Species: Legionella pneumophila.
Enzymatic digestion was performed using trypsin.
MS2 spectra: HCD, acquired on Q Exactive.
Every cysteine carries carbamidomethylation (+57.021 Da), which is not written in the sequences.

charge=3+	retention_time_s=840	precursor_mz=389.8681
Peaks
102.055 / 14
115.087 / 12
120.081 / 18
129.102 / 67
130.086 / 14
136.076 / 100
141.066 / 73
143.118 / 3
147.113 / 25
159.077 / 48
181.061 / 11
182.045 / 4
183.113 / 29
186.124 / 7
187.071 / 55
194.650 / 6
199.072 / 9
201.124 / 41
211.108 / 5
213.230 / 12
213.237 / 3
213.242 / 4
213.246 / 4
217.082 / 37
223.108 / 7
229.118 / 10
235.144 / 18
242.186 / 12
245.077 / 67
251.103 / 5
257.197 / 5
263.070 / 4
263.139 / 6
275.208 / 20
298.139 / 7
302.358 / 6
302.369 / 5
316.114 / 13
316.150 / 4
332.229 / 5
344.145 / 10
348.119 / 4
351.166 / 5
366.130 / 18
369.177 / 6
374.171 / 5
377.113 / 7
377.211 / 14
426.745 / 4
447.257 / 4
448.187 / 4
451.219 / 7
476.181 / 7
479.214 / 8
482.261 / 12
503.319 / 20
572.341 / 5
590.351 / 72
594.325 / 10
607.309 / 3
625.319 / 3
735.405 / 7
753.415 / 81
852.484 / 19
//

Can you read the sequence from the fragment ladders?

The precursor ion at m/z 389.8681 carries charge 3+, so its neutral mass is 1166.582 Da.

The y series is read from the C-terminus and starts from water plus a proton (19.018):
y1 147.113: +128.095 = K
y2 275.208: +128.095 = K
y4 503.319: +228.111 = possibly D + L/I, or E + V, or M + P
y5 590.351: +87.032 = S
y6 753.415: +163.064 = Y
y7 852.484: +99.069 = V
Last y -> MH+ (whole peptide): 315.11 = possibly E + W

The b series is read from the N-terminus and starts from a proton (1.007):
b 187.071: +186.064 = possibly W, or A + D, or E + G
b 316.114: +129.043 = E

Putting the steps together: [186.064 Da]EVYS[228.111 Da]KK. This is not a full sequence.

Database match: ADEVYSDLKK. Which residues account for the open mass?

186.064 Da is AD, whose residues add up to 186.064.
228.111 Da is DL, whose residues add up to 228.111.
The peptide's calculated mass is 1166.582 Da.

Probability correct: 0.99
Marked peaks: 102.055 (imm(E)) | 129.102 (y(1)-H2O) | 130.086 (y(1)-NH3) | 136.076 (imm(Y)) | 147.113 (y(1)) | 159.077 (a(2)) | 187.071 (b(2)) | 194.650 (y(3)++) | 201.124 (int EV-CO) | 211.108 (int EV-H2O) | 217.082 (int DE-CO) | 223.108 (int YS-CO) | 229.118 (int EV) | 235.144 (int VY-CO) | 242.186 (int LK) | 245.077 (int DE) | 251.103 (int YS) | 257.197 (y(2)-H2O) | 263.139 (int VY) | 275.208 (y(2)) | 298.139 (int SDL-H2O) | 316.114 (b(3)) | 316.150 (int SDL) | 344.145 (int DEV) | 348.119 (int YSD-H2O) | 366.130 (int YSD) | 377.211 (y(6)++) | 426.745 (y(7)++) | 479.214 (int EVYS) | 482.261 (y(8)-H2O++) | 503.319 (y(4)) | 572.341 (y(5)-H2O) | 590.351 (y(5)) | 735.405 (y(6)-H2O) | 753.415 (y(6)) | 852.484 (y(7))